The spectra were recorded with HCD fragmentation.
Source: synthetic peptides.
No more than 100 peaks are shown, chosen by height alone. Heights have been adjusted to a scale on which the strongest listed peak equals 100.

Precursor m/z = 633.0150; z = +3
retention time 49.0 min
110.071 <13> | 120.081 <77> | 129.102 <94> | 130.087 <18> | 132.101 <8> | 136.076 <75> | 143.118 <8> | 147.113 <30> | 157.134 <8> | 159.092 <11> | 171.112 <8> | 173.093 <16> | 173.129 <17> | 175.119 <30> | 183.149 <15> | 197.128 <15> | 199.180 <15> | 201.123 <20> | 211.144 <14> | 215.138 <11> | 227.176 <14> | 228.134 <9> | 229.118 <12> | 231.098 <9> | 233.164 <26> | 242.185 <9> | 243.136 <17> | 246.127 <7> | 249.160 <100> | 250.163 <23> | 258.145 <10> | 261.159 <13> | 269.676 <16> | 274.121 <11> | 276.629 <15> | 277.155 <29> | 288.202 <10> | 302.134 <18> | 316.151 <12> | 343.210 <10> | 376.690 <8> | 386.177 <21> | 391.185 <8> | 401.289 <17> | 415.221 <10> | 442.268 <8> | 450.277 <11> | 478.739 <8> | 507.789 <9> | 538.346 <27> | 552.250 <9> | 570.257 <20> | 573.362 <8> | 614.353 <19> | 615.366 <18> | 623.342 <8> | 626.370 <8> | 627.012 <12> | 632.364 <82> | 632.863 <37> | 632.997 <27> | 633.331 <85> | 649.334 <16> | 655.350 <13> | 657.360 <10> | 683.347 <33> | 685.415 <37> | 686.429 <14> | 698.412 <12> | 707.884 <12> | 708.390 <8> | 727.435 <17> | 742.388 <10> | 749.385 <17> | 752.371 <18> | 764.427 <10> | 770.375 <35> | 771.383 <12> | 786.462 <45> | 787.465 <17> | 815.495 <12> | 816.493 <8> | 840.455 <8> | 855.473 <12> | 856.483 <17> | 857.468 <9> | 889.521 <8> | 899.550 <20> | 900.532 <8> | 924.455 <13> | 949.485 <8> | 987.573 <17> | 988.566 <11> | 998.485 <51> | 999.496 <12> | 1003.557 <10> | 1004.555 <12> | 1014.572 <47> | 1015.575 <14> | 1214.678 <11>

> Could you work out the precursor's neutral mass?
1896.023 Da, the result of (m/z minus 1.00728) times 3.

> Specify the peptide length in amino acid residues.
It has 16 residues.

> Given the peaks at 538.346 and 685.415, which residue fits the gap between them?
The distance between the peaks is 147.069, which fits the residue mass of phenylalanine (F), 147.068.

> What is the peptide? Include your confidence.
RDNPSLSIDLTFHLLR, near certain, 99%

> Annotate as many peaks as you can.
imm. F (120.081); b9 (998.485); y8 (1014.572); y6 (786.462); y5 (685.415); b7 (770.375); b6 (683.347); y1 (175.119); y4 (538.346); b3 (386.177); y7 (899.550); b5 (570.257); b7-H2O (752.371); y6 M+1 (787.465); y3 (401.289); y4^2 (269.676); b5-H2O^2 (276.629); y8 M+1 (1015.575); a6 (655.350); y4-NH3^2 (261.159); imm. H (110.071); b9 M+1 (999.496); b7 M+1 (771.383); precursor-H2O^3 (627.012); internal SID (316.151); y7^2 (450.277); y10 (1214.678); a7 (742.388); y2 (288.202); y5^2 (343.210); b5-H2O (552.250); y8^2 (507.789); b7-H2O^2 (376.690)